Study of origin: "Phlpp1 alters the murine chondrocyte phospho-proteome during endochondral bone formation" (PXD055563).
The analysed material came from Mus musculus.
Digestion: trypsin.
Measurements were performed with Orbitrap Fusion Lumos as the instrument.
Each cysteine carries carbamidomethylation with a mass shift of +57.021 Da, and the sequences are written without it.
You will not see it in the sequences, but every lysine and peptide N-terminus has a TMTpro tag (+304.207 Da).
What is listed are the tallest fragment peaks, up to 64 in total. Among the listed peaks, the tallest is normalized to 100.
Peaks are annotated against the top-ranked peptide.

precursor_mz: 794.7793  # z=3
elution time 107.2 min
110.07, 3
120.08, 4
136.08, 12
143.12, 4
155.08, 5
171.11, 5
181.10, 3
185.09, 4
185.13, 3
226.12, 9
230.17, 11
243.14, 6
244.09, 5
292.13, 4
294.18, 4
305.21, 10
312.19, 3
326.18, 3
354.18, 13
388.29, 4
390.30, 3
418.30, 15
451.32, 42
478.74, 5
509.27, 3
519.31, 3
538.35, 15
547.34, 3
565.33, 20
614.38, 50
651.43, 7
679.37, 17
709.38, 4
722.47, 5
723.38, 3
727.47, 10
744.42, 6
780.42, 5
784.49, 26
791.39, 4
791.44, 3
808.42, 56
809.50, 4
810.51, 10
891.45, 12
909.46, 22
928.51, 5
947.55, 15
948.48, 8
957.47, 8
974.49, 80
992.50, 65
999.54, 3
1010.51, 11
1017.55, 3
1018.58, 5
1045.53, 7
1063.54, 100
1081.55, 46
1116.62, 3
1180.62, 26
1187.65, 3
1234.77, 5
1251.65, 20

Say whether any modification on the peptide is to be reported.
Yes, the peptide carries oxidation on M2.

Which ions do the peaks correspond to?
451.32 = y1, 614.38 = y2, 727.47 = y3, 784.49 = y4, 947.55 = y5, 1018.58 = y6, 418.30 = b1, 565.33 = b2, 679.37 = b3, 808.42 = b4, 909.46 = b5, 1010.51 = b6, 1081.55 = b7, 1180.62 = b8, 1251.65 = b9, 744.42 = b4-64, 791.39 = b4-17, 891.45 = b5-18, 992.50 = b6-18, 1017.55 = b7-64, 1063.54 = b7-18, 1116.62 = b8-64, 1187.65 = b9-64, 390.30 = a1, 780.42 = a4, 143.12 = int(AV-28), 171.11 = int(AV), 185.13 = int(AL), 244.09 = int(NE), 292.13 = int(AYG), 136.08 = Imm-Y, 305.21 = cleaved tag

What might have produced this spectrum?
* LM(+15.99)NETTAVALAYGIYK	high

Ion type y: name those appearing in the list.
y1, y2, y3, y4, y5 and y6.

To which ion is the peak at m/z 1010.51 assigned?
The peak at m/z 1010.51 belongs to b6, i.e. the first 6 residues (LMNETT), charge 1+.

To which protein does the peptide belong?
Heat shock 70 kDa protein 4L (Hspa4l, P48722), residues 170 to 185; the same sequence is also encoded elsewhere (other genes: 1).